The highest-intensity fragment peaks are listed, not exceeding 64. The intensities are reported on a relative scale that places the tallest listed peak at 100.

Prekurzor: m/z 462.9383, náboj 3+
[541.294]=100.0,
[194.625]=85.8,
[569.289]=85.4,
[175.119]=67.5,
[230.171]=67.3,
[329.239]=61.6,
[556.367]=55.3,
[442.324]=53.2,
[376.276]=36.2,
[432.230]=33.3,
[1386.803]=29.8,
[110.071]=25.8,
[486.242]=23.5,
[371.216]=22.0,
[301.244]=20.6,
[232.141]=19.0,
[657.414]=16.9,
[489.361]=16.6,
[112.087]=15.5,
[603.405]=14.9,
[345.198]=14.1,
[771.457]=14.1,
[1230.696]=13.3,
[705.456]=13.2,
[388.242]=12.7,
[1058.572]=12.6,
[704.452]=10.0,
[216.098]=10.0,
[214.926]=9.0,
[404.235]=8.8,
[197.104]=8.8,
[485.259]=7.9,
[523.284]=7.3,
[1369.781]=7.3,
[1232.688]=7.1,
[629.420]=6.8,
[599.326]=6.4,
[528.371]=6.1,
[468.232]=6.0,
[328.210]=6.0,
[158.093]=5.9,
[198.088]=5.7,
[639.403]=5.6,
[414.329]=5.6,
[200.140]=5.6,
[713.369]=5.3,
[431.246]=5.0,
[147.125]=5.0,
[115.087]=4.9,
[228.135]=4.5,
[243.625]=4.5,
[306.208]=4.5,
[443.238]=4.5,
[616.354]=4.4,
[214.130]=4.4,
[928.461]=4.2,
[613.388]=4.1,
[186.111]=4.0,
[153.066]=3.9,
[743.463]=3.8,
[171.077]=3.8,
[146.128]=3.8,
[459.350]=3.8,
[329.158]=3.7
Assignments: 175.119 (y1), 388.242 (y3), 194.625 (y3^2+), 616.354 (y5), 1058.572 (y9), 329.239 (b1), 442.324 (b2), 556.367 (b3), 657.414 (b4), 771.457 (b5), 158.093 (y1-NH3), 371.216 (y3-NH3), 186.111 (y3-NH3^2+), 485.259 (y4-H2O), 486.242 (y4-NH3), 243.625 (y4-NH3^2+), 599.326 (y5-NH3), 713.369 (y6-NH3), 928.461 (y8-NH3), 639.403 (b4-H2O), 301.244 (a1), 414.329 (a2), 528.371 (a3), 629.420 (a4), 743.463 (a5), 1386.803 (prec), 198.088 (int(NT-H2O)), 200.140 (int(LN-CO)), 214.130 (int(GR)), 216.098 (int(NT)), 228.135 (int(LN)), 329.158 (int(DGR)), 112.087 (R-NH3 immonium), 230.171 (intact tag)
Proposed sequence: (+229.16)-VLNTNIDGRR, 99%
Molecular formula: C55[13C]4H104N19[15N]O18; Theoretical neutral mass: 1385.7942 Da; Cleavages seen: 7 of 9; Source protein: Small ribosomal subunit protein uS13 (RPS18, P62269); Protein's organism: Homo sapiens; Precursor neutral mass: 1385.793 Da; Order not shown by the fragments: I6-D7, G8-R9

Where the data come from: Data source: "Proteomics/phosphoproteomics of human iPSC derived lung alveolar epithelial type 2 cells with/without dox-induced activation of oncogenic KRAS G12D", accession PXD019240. Material from Homo sapiens was analysed. Sample details: strain: iPSC line with NKX2-1 GFP and SFTPC tdTomato reporters; material: iPSC-derived alveolar epithelial type 2 cells; genotype: doxycycline-inducible KRAS G12D in AAVS1; extract: whole proteome; tmt mix: doxycycline vs vehicle. Proteins were subjected to digestion with trypsin. Acquired on Q Exactive HF-X. Multiply charged fragments may be listed at their singly charged m/z, since the data were charge-deconvoluted.